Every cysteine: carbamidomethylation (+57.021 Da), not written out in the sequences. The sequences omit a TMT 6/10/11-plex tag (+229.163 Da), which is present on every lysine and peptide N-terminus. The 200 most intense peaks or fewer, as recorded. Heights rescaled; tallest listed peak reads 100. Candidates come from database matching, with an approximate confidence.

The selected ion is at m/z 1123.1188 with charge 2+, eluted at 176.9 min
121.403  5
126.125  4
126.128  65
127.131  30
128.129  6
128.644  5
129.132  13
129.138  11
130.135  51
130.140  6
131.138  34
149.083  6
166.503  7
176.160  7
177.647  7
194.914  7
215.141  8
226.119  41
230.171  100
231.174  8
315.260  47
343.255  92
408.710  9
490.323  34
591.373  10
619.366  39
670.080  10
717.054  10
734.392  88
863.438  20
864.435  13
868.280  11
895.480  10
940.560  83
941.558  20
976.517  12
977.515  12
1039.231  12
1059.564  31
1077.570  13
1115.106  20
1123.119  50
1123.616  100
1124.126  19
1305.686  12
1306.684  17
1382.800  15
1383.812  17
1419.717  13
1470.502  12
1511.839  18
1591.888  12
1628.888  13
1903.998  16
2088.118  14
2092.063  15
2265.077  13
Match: LFEDELTLDNLTRPQLV
Match probability: 99%
Mods: only the fixed ones; Mass error: +1.2 ppm; Matched intensity: 85%; Bond coverage: 10 of 16; Protein's organism: Homo sapiens; Order not fixed by the main ion series: L8-D9, L11-R13, P14-V17
Fragment matches: reporter at 126.125, reporter at 126.128, reporter at 127.131, reporter at 128.129, reporter at 129.132, reporter at 129.138, reporter at 130.135, reporter at 130.140, reporter at 131.138, int LT at 215.141, int PQ at 226.119, whole tag at 230.171, whole tag+i at 231.174, a1 at 315.260, b1 at 343.255, b2 at 490.323, a3 at 591.373, b3 at 619.366, b4 at 734.392, b5 at 863.438, b5+i at 864.435, b13^2 at 895.480, y8 at 940.560, y8+i at 941.558, b6 at 976.517, b6+i at 977.515, b7-H2O at 1059.564, b7 at 1077.570, prec^2 at 1123.119, prec^2+i at 1123.616, prec^2+2i at 1124.126, b9 at 1305.686, b9+i at 1306.684, y12 at 1382.800, y12+i at 1383.812, b10 at 1419.717, y13 at 1511.839

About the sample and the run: The specimen is from Homo sapiens. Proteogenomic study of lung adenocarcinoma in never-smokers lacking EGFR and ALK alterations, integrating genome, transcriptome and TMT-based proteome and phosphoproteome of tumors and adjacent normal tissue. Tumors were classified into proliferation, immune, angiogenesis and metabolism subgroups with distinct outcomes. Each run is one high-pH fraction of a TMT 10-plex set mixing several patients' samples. The sample: material: lung tissue; clinical group: never-smoker lung adenocarcinoma without EGFR or ALK alteration; extract: tryptic peptides, high-pH reversed-phase fraction, global proteome; fraction: 16. The proteins had been digested by trypsin. Acquired on Q Exactive with HCD.